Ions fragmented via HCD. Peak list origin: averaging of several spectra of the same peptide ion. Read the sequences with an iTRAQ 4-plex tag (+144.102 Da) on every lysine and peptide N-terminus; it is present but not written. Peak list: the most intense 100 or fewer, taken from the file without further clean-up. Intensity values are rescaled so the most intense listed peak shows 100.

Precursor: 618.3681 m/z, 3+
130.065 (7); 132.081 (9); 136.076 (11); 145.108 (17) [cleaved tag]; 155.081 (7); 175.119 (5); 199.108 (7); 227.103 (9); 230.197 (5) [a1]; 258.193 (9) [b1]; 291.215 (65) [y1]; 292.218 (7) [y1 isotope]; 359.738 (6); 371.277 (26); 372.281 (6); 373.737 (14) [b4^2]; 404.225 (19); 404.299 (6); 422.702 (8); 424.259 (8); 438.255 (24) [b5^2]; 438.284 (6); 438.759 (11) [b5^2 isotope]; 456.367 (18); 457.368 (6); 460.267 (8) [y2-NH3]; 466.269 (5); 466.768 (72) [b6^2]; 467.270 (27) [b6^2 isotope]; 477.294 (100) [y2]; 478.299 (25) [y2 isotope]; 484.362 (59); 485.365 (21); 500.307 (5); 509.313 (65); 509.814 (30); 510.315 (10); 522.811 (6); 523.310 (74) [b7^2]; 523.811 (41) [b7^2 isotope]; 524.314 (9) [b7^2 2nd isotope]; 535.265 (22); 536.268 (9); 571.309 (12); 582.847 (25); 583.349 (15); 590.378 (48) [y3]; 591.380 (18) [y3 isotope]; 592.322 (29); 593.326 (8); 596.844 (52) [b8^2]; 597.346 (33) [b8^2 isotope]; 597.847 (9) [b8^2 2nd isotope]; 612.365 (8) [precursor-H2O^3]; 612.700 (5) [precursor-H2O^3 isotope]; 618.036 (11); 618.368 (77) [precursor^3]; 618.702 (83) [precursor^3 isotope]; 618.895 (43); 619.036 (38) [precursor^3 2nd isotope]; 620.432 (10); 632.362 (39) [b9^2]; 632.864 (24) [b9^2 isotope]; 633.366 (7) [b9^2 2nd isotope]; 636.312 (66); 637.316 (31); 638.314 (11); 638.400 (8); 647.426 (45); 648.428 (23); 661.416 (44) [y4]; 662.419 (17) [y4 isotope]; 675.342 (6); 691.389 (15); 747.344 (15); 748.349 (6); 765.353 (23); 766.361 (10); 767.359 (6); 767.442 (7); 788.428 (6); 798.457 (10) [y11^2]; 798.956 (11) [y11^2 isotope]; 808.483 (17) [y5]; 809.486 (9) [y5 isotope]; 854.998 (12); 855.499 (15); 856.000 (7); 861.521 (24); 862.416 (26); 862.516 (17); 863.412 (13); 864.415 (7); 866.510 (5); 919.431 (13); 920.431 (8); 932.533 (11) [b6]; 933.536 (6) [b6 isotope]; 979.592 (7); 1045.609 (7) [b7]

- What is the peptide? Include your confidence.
  ISKEEGLFALWK - very strong

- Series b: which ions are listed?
  b1, b4, b5, b6, b7, b8 and b9.

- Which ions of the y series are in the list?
  y1, y2, y3, y4, y5 and y11.

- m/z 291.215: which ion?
  m/z 291.215: y1, the last residue (K), charge 1+.